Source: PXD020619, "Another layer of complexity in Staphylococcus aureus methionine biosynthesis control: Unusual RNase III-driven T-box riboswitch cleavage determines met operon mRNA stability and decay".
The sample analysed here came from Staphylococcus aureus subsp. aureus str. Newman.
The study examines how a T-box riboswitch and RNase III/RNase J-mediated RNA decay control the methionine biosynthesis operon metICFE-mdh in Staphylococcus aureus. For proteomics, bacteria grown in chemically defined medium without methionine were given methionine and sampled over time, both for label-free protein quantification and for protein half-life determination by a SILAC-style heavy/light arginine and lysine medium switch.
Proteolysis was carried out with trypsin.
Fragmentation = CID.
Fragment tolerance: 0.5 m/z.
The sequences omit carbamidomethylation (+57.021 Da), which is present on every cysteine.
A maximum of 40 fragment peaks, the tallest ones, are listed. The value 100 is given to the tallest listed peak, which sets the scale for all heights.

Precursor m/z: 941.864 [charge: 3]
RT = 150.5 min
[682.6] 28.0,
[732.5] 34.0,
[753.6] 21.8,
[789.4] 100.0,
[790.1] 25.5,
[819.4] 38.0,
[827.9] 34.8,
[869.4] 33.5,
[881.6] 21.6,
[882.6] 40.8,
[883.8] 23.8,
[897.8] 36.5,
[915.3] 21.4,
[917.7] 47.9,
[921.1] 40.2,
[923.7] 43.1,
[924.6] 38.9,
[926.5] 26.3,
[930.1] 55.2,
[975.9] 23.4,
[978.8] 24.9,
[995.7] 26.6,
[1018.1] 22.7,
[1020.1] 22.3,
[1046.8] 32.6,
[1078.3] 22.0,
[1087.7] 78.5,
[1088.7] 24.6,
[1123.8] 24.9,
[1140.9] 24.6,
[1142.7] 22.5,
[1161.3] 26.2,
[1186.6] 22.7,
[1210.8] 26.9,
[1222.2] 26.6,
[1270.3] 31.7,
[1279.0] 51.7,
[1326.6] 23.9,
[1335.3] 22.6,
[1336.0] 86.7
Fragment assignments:
* 732.5 = y6
* 789.4 = y7 +G
* 917.7 = y8 +Q
* 1087.7 = y10 +GL
* 1186.6 = y11 +V
* 819.4 = b15(2+)
* 869.4 = b16(2+) +V
* 897.8 = b17(2+) +G
* 1018.1 = b19(2+) +LQ
* 1046.8 = b20(2+) +G
* 1140.9 = b22(2+) +ST
* 1222.2 = b23(2+) +Y
* 1279.0 = b24(2+) +L
* 1335.3 = b25(2+) +L
* 1326.6 = b25-18(2+)
* 1088.7 = y10 iso1
Sequences that fit:
- ALDK(+8.01)DIVGSIEFLEVVGLQGSTYLLK(+8.01) (prob. 0.90)
Modifications: a heavy SILAC label on K4 and a heavy SILAC label on K26
Matched intensity: 45%
Bonds covered: 10 of 25
Protein match: Conserved virulence factor B (cvfB, Q99U93)
Position in protein: 2-27
Order not fixed by the main ion series: A1-V15, S21-T22